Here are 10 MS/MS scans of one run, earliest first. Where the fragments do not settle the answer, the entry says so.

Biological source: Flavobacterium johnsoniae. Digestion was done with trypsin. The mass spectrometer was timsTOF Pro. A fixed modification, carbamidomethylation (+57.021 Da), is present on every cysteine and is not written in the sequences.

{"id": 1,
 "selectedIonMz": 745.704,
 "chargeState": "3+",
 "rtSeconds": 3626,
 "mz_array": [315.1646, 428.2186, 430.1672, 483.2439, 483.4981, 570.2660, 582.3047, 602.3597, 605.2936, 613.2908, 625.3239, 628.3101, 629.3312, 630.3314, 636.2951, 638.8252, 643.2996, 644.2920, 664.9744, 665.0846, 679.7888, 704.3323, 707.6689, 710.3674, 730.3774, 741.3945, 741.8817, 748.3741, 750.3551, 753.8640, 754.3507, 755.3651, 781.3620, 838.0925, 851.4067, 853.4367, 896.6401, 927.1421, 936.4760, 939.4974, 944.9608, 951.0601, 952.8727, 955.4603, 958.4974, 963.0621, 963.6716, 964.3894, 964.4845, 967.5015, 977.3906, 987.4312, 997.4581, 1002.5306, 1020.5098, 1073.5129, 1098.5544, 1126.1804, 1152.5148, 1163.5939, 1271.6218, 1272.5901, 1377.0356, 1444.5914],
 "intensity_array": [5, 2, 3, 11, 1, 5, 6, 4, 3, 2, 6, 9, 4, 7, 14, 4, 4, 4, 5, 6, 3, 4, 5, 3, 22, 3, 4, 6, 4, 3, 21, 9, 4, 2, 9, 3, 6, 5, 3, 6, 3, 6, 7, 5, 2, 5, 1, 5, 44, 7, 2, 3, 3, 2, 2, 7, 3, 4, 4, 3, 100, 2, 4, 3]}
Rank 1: RAYSFEPIPTDDLTPEQQK
Confidence: fairly confident, 90%
Bond coverage: 7 of 18
Fragment assignments: y5 629.3312, y5^2 315.1646, y6 730.3774, y8 958.4974, y9 1073.5129, y11 1271.6218, b6 754.3507, b7 851.4067, b8 964.4845, int(PTDDLT) 643.2996

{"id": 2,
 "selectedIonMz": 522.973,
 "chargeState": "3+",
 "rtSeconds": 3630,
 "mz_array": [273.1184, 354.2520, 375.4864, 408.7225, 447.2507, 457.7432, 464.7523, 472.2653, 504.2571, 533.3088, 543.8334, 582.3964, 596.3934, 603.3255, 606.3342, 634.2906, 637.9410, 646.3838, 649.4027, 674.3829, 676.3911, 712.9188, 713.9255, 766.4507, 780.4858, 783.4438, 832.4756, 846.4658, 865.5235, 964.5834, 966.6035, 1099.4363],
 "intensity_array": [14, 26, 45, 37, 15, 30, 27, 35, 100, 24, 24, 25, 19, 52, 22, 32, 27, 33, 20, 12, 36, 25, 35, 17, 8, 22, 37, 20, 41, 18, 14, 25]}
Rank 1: AAELPKGVVVVTMPR
Confidence: fairly confident, 90%
Bond coverage: 5 of 14
Fragment assignments: y4 504.2571, y5 603.3255, y13^2 712.9188, b8 766.4507, b9 865.5235, b10 964.5834, y7-H2O 783.4438

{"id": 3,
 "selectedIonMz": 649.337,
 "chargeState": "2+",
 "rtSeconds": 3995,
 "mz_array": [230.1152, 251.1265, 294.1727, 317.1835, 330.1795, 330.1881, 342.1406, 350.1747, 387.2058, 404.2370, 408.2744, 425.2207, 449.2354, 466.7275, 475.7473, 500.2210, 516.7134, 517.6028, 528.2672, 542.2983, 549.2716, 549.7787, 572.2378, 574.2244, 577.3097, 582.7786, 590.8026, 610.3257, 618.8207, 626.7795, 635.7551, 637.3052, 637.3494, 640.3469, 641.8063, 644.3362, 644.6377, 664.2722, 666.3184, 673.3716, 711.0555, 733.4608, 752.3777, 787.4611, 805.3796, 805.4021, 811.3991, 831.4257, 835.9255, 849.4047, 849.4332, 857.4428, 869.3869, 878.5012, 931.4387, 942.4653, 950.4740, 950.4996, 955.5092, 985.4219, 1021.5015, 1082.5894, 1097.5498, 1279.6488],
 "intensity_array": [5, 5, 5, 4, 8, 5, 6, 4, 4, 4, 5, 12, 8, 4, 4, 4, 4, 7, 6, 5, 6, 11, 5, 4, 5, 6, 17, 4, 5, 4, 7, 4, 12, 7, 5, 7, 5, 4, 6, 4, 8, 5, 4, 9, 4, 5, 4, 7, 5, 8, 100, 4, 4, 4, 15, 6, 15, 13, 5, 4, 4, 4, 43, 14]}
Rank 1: VTFTPDETIFK
Confidence: confident, 99%
Bond coverage: 5 of 10
Fragment assignments: y5 637.3494, y6 752.3777, y7 849.4332, y7^2 425.2207, y8 950.4740, y8^2 475.7473, y9 1097.5498, y9^2 549.2716, b4 449.2354, y7-H2O 831.4257, y10-H2O^2 590.8026, b3-H2O 330.1795

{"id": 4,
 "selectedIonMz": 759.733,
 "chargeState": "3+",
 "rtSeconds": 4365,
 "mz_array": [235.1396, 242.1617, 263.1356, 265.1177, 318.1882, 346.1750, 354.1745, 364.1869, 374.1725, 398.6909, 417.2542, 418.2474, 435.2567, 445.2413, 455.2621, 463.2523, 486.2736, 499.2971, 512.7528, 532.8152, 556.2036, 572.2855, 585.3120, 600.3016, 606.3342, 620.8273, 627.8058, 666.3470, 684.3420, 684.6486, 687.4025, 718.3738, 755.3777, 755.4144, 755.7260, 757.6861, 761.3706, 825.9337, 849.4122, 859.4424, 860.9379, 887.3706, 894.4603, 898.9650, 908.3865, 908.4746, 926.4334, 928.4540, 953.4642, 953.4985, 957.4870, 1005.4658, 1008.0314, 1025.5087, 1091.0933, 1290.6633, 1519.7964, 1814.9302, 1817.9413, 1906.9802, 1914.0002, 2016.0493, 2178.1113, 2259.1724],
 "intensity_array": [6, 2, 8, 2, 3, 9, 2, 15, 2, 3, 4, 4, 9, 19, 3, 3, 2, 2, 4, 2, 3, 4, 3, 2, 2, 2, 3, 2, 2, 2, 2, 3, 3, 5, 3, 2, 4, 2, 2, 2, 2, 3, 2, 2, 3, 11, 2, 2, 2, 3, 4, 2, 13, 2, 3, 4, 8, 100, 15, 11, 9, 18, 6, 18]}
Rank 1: VYTVPLISDWENQKEISQK
Confidence: fairly confident, 90%
Bond coverage: 5 of 18
Fragment assignments: y14^2 859.4424, y15 1814.9302, y16 1914.0002, y17^2 1008.0314, y18 2178.1113, b3 364.1869, b4 463.2523, y15-H2O^2 898.9650, b3-H2O 346.1750, b4-H2O 445.2413, int(YT) 265.1177

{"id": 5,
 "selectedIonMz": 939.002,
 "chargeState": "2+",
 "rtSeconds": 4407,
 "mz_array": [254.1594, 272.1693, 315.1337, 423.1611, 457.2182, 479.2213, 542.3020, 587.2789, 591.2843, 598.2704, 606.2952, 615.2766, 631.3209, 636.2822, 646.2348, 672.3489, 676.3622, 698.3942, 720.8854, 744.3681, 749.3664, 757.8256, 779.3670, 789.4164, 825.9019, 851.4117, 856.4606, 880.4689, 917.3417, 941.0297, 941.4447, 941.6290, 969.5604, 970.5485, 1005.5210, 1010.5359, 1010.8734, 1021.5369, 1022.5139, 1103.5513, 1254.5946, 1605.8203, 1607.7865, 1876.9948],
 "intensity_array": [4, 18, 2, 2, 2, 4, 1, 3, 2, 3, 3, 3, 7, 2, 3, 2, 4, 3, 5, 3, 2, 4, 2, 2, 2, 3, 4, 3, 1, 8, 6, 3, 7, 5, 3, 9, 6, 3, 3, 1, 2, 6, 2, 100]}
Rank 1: LGFGQEYIIPKPFDPR
Confidence: fairly confident, 90%
Bond coverage: 4 of 15
Fragment assignments: y2 272.1693, y5 631.3209, y7 856.4606, y8 969.5604, b9 1021.5369, b14 1605.8203, y2-H2O 254.1594, b6-NH3 615.2766, precursor 1876.9948

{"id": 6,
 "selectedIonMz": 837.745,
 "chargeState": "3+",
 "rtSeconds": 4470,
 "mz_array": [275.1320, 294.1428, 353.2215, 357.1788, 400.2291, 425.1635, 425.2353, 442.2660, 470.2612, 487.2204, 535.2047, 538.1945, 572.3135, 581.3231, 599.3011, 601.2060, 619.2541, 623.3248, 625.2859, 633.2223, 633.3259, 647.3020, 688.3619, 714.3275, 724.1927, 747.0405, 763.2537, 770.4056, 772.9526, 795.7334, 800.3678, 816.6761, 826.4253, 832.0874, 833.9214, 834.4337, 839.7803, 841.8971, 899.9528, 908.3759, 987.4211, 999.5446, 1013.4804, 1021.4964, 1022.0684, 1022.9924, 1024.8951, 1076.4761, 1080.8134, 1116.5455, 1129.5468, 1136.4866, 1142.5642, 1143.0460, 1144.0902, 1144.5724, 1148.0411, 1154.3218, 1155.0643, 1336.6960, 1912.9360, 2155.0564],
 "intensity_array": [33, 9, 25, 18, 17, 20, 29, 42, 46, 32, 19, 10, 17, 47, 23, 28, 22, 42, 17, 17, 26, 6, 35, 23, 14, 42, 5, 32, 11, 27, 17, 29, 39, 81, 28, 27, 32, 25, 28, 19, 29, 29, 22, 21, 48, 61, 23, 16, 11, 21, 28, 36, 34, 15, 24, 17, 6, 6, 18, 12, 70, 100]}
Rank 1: AGVEIEDMQYIQFHPTALYTGK
Confidence: fairly confident, 90%
Bond coverage: 8 of 21
Fragment assignments: y5 581.3231, y12^2 688.3619, y14^2 833.9214, y16 1912.9360, y17^2 1021.4964, y18 2155.0564, y19^2 1142.5642, b4 357.1788, b5 470.2612, b6 599.3011, b7 714.3275, b10 1136.4866, y11-NH3^2 623.3248, b18-H2O^2 1013.4804, a5 442.2660, int(DMQY) 538.1945

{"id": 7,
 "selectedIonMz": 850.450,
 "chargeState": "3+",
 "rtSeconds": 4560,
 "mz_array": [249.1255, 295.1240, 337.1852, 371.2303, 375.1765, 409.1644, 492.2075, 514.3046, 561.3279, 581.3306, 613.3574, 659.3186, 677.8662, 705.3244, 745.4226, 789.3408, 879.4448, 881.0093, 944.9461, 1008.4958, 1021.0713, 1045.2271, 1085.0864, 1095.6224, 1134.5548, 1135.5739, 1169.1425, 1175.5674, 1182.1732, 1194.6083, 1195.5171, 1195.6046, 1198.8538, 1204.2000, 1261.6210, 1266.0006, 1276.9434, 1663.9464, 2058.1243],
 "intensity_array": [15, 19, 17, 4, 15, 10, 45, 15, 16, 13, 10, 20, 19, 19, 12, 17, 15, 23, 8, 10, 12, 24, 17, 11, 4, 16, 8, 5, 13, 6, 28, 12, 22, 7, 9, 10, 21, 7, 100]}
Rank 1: NTFEPEAVGTLISDTVVSKDTVVK
Confidence: tentative, 60%
Fragment assignments: y5 561.3279, y17^2 881.0093, y20 2058.1243, b4 492.2075, b7 789.3408, y20-NH3^2 1021.0713, y21-H2O^2 1085.0864, int(VGTL) 371.2303

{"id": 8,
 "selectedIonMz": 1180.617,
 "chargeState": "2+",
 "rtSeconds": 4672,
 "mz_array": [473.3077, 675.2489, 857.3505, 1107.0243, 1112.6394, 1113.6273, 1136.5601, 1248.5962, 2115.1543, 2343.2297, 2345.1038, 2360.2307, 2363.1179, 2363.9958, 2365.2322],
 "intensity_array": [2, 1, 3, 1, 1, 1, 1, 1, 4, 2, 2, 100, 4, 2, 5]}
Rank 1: MNHYETVFILNPVLSEVQVK
Confidence: tentative, 60%
Fragment assignments: y4 473.3077, y10 1112.6394, y18 2115.1543, b5 675.2489, b10 1248.5962, b7-H2O 857.3505, precursor 2360.2307

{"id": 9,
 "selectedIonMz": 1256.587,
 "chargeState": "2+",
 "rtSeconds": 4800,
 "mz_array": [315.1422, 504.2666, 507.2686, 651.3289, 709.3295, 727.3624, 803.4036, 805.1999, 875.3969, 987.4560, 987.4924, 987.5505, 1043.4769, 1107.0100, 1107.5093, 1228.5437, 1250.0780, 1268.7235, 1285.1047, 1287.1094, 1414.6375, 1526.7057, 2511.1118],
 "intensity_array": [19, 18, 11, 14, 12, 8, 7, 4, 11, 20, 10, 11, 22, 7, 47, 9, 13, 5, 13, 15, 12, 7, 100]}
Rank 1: IWQPSDFLPNSEGENFFEEVK
Confidence: fairly confident, 90%
Bond coverage: 5 of 20
Fragment assignments: y4 504.2666, y5 651.3289, y19^2 1107.0100, b8 987.4924, b12 1414.6375, b4-H2O 507.2686, b6-H2O 709.3295

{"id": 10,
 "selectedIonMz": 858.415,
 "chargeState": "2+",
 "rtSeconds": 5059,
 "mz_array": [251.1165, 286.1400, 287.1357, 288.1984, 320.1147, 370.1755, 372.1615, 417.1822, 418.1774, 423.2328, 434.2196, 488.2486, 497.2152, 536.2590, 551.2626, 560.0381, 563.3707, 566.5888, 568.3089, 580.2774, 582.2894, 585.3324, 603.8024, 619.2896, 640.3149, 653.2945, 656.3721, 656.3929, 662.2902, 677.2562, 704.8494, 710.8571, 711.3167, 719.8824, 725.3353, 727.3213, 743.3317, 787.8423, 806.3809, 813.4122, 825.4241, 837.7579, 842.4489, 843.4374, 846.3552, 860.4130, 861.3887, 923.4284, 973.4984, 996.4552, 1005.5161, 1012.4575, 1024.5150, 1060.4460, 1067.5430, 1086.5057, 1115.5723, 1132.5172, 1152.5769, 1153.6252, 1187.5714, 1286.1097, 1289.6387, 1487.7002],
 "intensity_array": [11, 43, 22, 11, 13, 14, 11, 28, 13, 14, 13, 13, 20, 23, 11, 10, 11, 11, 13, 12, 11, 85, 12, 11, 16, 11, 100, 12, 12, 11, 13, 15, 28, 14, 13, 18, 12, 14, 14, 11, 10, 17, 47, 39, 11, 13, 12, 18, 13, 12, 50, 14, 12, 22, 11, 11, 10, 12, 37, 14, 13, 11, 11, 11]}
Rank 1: DLGMFFYWAPAEIR
Confidence: confident, 99%
Bond coverage: 9 of 13
Fragment assignments: y2 288.1984, y5 585.3324, y6 656.3721, y7 842.4489, y8 1005.5161, y9 1152.5769, y12 1487.7002, b3 286.1400, b4 417.1822, b6 711.3167, b8 1060.4460, y5-NH3 568.3089, y7-NH3 825.4241, int(FYW) 497.2152